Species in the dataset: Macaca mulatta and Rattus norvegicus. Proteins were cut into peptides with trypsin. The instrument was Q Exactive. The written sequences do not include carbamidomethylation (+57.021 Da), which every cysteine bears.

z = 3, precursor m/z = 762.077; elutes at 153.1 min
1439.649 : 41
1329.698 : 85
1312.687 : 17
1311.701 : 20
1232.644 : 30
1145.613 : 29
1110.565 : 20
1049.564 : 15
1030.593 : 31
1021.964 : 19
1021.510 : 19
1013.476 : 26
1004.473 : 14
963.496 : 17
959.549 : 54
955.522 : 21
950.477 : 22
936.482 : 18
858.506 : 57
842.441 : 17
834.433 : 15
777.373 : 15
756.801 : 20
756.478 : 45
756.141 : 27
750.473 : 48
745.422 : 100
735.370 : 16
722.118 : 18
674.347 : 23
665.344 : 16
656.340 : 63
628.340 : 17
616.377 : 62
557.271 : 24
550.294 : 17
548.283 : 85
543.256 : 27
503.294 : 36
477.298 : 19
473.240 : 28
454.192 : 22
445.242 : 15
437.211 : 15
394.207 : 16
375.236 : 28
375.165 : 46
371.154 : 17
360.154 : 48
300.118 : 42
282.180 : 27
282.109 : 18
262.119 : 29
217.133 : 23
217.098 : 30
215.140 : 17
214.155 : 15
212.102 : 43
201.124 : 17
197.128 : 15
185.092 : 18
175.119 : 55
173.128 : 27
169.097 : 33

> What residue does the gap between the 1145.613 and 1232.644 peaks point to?
Gap 87.031: serine (S), residue mass 87.032.

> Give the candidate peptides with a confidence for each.
* VSLPNYPAIPSDATLEIQSLR, probability 99%

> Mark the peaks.
y1 175.119 | y3 375.236 | y4 503.294 | y5 616.377 | y6 745.422 | y7 858.506 | y8 959.549 | y9 1030.593 | y10 1145.613 | y11 1232.644 | y12 1329.698 | y12++ 665.344 | y19++ 1049.564 | b6 674.347 | b8 842.441 | b9 955.522 | y12-H2O 1311.701 | y12-NH3 1312.687 | b2-H2O 169.097 | b3-H2O 282.180 | b6-H2O 656.340 | SL-CO internal 173.128 | PS internal 185.092 | TL-H2O internal 197.128 | SL internal 201.124 | PN internal 212.102 | TL internal 215.140 | PSD-H2O internal 282.109 | PSD internal 300.118 | PSDA internal 371.154 | PNY internal 375.165 | YPAI internal 445.242 | PNYPA internal 543.256

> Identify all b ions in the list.
b6, b8 and b9.